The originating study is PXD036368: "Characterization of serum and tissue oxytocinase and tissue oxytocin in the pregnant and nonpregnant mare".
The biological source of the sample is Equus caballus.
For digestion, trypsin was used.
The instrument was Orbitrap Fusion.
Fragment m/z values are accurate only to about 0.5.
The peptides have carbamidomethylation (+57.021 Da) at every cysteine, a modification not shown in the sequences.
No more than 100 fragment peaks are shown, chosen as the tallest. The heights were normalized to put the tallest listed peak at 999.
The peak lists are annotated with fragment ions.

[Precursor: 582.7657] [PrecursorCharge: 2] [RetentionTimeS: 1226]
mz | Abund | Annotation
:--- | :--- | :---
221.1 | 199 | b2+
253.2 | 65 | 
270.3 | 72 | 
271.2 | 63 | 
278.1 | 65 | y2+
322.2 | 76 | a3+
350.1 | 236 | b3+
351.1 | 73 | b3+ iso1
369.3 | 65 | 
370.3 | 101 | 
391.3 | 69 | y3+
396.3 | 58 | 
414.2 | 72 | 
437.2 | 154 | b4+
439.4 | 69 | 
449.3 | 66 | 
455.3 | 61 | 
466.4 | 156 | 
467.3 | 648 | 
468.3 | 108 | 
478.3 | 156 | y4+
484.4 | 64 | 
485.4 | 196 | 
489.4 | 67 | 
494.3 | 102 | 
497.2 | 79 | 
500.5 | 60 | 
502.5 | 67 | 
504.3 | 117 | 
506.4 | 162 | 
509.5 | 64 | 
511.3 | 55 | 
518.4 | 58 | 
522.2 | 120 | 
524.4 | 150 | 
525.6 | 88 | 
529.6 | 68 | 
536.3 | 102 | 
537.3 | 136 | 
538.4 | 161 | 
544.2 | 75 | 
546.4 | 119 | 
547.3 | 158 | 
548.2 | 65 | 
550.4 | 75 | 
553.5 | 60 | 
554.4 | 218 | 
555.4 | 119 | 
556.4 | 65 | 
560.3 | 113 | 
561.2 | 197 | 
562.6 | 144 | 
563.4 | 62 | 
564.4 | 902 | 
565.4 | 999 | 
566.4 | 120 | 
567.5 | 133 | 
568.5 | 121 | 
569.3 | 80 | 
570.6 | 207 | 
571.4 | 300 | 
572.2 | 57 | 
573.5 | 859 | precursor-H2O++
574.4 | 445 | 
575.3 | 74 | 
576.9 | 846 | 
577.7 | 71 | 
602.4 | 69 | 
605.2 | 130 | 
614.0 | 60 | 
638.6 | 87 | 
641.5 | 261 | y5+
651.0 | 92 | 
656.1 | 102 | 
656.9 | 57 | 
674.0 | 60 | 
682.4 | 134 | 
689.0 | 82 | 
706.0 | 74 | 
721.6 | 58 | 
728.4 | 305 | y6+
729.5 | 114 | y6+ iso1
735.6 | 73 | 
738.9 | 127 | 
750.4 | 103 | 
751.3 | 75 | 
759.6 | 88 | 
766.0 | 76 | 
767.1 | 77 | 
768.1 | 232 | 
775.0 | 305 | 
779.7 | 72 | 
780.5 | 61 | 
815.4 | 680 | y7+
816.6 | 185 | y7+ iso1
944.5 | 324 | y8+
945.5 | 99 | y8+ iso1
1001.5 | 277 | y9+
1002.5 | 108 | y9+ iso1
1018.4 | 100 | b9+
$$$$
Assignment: YGESSYSLMK
Confidence in the match: 99%
Modifications: none; Molecular formula: C51H77N11O18S; Error: -0.0 ppm; Cleavages seen: 9 of 9; Protein: Macrophage mannose receptor 1 (MRC1, A0A3Q2KUR5); Protein positions: 1100-1109; Species: Equus caballus